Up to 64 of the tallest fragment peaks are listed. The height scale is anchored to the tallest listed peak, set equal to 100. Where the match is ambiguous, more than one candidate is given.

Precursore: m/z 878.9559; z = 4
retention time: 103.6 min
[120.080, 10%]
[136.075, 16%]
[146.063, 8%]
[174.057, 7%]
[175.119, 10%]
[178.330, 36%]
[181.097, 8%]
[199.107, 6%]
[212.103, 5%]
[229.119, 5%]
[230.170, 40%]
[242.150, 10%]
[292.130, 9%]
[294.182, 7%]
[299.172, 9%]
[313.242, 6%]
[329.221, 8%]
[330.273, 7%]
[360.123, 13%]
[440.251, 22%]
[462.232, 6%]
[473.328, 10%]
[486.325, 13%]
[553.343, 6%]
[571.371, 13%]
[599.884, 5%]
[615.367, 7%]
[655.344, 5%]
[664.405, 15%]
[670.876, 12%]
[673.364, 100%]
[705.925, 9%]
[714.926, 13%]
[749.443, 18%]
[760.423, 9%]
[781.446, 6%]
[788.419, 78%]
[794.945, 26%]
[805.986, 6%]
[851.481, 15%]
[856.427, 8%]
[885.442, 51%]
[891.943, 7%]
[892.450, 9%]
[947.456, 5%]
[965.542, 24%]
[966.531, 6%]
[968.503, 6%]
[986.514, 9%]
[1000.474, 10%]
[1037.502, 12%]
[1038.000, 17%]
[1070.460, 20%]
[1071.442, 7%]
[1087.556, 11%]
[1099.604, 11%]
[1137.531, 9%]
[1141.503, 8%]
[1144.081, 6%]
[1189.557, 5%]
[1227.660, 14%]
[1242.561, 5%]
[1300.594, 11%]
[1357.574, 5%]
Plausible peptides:
  (+229.16)-K(+229.16)QVVIDGETC(+57.02)LLDILDTAGQEEYSAMR [confident]
Modifications: a TMT 6/10/11-plex tag on the N-terminus, a TMT 6/10/11-plex tag on K1 and carbamidomethylation on C10
Chemical formula: C145[13C]8H252N36[15N]2O51S2
Monoisotopic mass: 3511.7944 Da
Error: +0.0 ppm
Cleavages seen: 12 of 26
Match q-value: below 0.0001
Precursor neutral mass: 3511.794 Da
Explained peaks:
  230.170 cleaved tag
  794.945 b10²⁺
  965.542 b13²⁺
  1070.460 y9
  136.075 imm. Y
  851.481 b11²⁺
  664.405 b8²⁺
  714.926 b9²⁺
  571.371 b6²⁺
  1300.594 y23²⁺
  175.119 y1
  705.925 b9-H2O²⁺
  1141.503 y10
  1357.574 y12
  599.884 b7²⁺

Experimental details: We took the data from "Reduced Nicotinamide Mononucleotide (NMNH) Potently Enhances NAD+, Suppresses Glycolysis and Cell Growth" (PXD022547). The sample originates from Homo sapiens. Proteins extracted in 8 M urea, reduced, alkylated, trypsin digested 14 h, TMT sixplex labelled, pooled, desalted, HPLC fractionated; nano-LC-MS/MS on Orbitrap Fusion Lumos in data-dependent acquisition. Sample conditions: material: cultured cells. The protein sample was treated with trypsin for digestion. Acquired on Orbitrap Fusion Lumos with HCD.